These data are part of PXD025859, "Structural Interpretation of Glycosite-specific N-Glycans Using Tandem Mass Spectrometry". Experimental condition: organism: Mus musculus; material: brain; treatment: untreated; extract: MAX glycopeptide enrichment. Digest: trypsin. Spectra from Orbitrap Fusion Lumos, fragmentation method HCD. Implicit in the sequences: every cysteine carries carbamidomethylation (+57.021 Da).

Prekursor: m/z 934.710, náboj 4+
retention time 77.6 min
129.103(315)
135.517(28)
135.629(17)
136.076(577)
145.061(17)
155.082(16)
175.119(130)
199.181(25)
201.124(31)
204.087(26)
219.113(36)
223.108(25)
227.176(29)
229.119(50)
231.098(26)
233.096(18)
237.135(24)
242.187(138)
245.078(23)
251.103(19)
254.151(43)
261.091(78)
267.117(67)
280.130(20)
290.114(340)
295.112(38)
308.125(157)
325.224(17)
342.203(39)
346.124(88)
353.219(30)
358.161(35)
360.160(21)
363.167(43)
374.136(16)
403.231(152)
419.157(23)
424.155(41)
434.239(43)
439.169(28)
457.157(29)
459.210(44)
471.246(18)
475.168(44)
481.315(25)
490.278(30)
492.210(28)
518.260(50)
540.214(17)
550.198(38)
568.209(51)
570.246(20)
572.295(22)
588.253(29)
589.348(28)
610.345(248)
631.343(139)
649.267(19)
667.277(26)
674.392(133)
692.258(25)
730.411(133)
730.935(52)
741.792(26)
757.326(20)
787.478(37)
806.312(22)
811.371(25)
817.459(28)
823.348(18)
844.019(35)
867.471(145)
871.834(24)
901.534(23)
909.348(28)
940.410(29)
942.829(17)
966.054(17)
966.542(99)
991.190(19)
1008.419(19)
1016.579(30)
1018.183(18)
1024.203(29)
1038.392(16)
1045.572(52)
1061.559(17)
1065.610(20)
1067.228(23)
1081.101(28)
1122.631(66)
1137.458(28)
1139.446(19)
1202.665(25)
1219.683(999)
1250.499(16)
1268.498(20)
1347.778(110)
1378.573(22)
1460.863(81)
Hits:
#1 GSYMEVEDNRS(ph)QVETEDLILKPGVVHVIDIDR, probability 0.90
Formula: C157H256N43O58PS
Matched intensity: 81%
Backbone bonds with an ion: 23 of 31
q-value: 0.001
Protein: Aquaporin-4 (Aqp4, P55088)
Order not shown by the fragments: G1-S2, E7-V13, I30-D31
Assignments: 136.076 -> imm Y, 145.061 -> b2, 155.082 -> internal PG, 175.119 -> y1, 199.181 -> internal LI-CO, 201.124 -> internal EV-CO, 223.108 -> internal SY-CO, 227.176 -> internal LI, 229.119 -> internal EV, 231.098 -> internal ET, 233.096 -> internal ME-CO, 237.135 -> internal VH, 242.187 -> internal LK, 245.078 -> internal ED, 251.103 -> internal SY, 254.151 -> internal PGV, 261.091 -> internal ME, 267.117 -> internal YM-CO, 280.130 -> a3, 290.114 -> b3-H2O, 295.112 -> internal YM, 308.125 -> b3, 342.203 -> internal DLI, 346.124 -> internal TED, 353.219 -> internal PGVV, 358.161 -> internal EVE, 360.160 -> internal MEV, 403.231 -> y3, 424.155 -> internal YME, 434.239 -> y7^2, 439.169 -> b4, 459.210 -> internal VETE, 471.246 -> internal EDLI, 475.168 -> internal ETED, 490.278 -> internal PGVVH, 518.260 -> y4, 540.214 -> a5, 550.198 -> b5-H2O, 568.209 -> b5, 589.348 -> internal PGVVHV, 610.345 -> y11^2, 631.343 -> y5, 649.267 -> b6-H2O, 667.277 -> b6, 674.392 -> y12^2, 730.411 -> y6, 730.935 -> y13^2, 787.478 -> y14^2, 844.019 -> y15^2, 867.471 -> y7, 901.534 -> y16^2, 966.054 -> y17^2, 966.542 -> y8, 1016.579 -> y18^2, 1065.610 -> y9, 1081.101 -> y19^2, 1122.631 -> y10, 1202.665 -> y11-NH3, 1219.683 -> y11, 1347.778 -> y12, 1378.573 -> b12-H3PO4, 1460.863 -> y13